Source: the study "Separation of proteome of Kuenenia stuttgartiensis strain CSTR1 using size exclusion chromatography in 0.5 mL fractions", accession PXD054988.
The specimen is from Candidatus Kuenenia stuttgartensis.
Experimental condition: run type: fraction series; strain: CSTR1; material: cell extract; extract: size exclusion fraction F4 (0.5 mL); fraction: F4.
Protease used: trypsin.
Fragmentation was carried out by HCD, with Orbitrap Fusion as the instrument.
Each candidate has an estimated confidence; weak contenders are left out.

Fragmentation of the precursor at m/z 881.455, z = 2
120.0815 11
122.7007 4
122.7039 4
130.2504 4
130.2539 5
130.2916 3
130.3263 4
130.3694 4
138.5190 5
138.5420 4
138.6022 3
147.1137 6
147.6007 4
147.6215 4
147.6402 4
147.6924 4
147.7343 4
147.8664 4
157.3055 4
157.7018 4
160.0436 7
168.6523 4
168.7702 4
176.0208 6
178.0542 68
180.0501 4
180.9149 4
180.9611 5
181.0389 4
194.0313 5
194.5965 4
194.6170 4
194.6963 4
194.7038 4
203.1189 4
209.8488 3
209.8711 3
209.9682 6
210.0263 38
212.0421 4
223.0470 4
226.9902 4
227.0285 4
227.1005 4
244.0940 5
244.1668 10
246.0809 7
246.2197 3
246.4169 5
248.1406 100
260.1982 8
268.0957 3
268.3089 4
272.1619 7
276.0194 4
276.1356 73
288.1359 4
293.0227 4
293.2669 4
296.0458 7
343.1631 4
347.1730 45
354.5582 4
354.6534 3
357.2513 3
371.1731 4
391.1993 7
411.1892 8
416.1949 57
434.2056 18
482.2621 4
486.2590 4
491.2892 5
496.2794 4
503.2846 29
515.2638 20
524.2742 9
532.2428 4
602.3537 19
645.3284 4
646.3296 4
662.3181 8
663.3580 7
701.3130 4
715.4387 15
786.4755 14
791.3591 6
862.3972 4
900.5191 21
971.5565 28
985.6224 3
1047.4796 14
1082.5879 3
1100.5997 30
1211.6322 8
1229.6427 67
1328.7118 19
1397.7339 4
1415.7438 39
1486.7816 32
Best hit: [Carbamidomethyl]-AFASVEEANALVNEIK [favoured]
Fragment matches: y_1 (147.1137), y_2 (260.1982), y_4 (503.2846), y_5 (602.3537), y_6 (715.4387), y_7 (786.4755), y_8 (900.5191), y_9 (971.5565), y_10 (1100.5997), y_11 (1229.6427), y_12 (1328.7118), y_13 (1415.7438), y_14 (1486.7816), b_2 (276.1356), b_3 (347.1730), b_4 (434.2056), b_6 (662.3181), b_7 (791.3591), b_8 (862.3972), b_10 (1047.4796), y_4-NH3 (486.2590), y_10-H2O (1082.5879), y_11-H2O (1211.6322), y_13-H2O (1397.7339), b_4-H2O (416.1949), b_5-H2O (515.2638), a_2 (248.1406), internal NE (244.0940), internal VNE (343.1631), imm. F (120.0815)